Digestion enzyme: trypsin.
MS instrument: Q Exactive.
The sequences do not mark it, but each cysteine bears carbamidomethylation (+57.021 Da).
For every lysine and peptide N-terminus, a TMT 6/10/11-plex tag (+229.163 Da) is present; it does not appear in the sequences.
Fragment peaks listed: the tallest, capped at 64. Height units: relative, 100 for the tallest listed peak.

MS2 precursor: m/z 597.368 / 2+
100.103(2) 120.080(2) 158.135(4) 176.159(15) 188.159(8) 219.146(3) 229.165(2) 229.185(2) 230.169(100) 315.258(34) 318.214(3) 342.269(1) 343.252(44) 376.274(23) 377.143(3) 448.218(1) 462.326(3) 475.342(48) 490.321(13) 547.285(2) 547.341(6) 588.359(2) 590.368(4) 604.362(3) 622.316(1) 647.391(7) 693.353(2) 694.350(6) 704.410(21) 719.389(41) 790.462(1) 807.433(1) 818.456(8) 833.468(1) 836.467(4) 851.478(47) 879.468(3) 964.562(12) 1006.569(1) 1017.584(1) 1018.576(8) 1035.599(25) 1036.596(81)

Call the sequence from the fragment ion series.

With a charge of 2+, the precursor at m/z 597.368 amounts to 1192.721 Da as a neutral molecule.

The y series goes from the C-terminus, and its starting value is water plus a proton (19.018):
y1 376.274: +357.256 = K(+229.16)
y2 475.342: +99.068 = V
y3 590.368: +115.026 = D
y4 647.391: +57.023 = G
y5 704.410: +57.019 = G
y6 851.478: +147.068 = F
How far from the last y ion to MH+? 342.25 = L/I with the terminal +229.16

Stepping through the b ions from the N-terminus, beginning from a proton (1.007):
b1 343.252: +342.245 = L/I with the terminal +229.16
b2 490.321: +147.069 = F
b3 547.341: +57.020 = G
b4 604.362: +57.021 = G
b5 719.389: +115.027 = D
b6 818.456: +99.067 = V
MH+ - H2O - last b ion: 357.26 = K(+229.16)

IFGGDVK matches; calculated mass 1192.722 Da. The masses do not tell L from I, so that choice is not read from the ladders.

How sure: very high
Peak labels: intact tag = 230.17, y(2) = 475.34, y(6) = 851.48, b(1) = 343.25, b(5) = 719.39, a(1) = 315.26, y(1) = 376.27, y(5) = 704.41, b(2) = 490.32, b(6) = 818.46, y(4) = 647.39, b(3) = 547.34, y(3) = 590.37, a(2) = 462.33, b(4) = 604.36, FGGD internal = 377.14, precursor-H2O²⁺ = 588.36, imm F = 120.08, a(6) = 790.46, y(6)-H2O = 833.47